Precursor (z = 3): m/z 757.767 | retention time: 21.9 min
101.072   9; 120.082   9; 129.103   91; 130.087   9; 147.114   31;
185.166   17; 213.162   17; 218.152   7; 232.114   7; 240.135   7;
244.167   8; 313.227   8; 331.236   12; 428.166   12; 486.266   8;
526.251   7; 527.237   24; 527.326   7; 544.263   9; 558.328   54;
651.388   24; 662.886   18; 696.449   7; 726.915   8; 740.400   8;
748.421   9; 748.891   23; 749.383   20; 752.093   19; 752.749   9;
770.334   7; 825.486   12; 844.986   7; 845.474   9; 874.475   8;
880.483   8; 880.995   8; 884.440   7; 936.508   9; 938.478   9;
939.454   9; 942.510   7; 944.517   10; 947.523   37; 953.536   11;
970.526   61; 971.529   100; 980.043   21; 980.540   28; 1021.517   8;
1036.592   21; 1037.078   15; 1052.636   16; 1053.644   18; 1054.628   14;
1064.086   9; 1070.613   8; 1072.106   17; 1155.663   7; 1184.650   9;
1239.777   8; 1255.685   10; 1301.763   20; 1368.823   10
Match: KAIAQAIEQKDKPYLQDLAK, almost certain, 99%
Intensity explained: 47%
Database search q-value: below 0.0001
Taxon: Acididesulfobacillus acetoxydans
Neutral mass: 2270.279 Da
Interpreted peaks:
101.072   9 Imm-Q; 120.082   9 none; 129.103   91 y1-H2O+; 130.087   9 y1-NH3+; 147.114   31 y1+;
185.166   17 none; 213.162   17 none; 218.152   7 y2+; 232.114   7 none; 240.135   7 none;
244.167   8 none; 313.227   8 b3+; 331.236   12 y3+; 428.166   12 none; 486.266   8 none;
526.251   7 none; 527.237   24 none; 527.326   7 none; 544.263   9 none; 558.328   54 none;
651.388   24 none; 662.886   18 b12++; 696.449   7 b7+; 726.915   8 none; 740.400   8 none;
748.421   9 none; 748.891   23 none; 749.383   20 none; 752.093   19 precursor-NH3+++; 752.749   9 none;
770.334   7 none; 825.486   12 b8+; 844.986   7 y14++; 845.474   9 none; 874.475   8 none;
880.483   8 y15++; 880.995   8 none; 884.440   7 none; 936.508   9 b9-NH3+; 938.478   9 none;
939.454   9 none; 942.510   7 none; 944.517   10 y16++; 947.523   37 y8+; 953.536   11 b9+;
970.526   61 none; 971.529   100 y17-NH3++; 980.043   21 y17++; 980.540   28 y17++ isotope; 1021.517   8 none;
1036.592   21 y18++; 1037.078   15 none; 1052.636   16 none; 1053.644   18 none; 1054.628   14 none;
1064.086   9 none; 1070.613   8 none; 1072.106   17 y19++; 1155.663   7 none; 1184.650   9 none;
1239.777   8 none; 1255.685   10 none; 1301.763   20 none; 1368.823   10 none

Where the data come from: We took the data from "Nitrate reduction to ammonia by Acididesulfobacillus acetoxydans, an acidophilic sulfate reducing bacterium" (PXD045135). The sample under study is from Acididesulfobacillus acetoxydans. Sample conditions: strain: DSM 29876; material: cells; medium: anoxic basal medium with glycerol and yeast extract; time: mid-exponential phase; treatment: sulfate as electron acceptor (20 mM sulfate). Proteolysis: trypsin. Spectra were recorded on Orbitrap Exploris 480 using HCD fragmentation.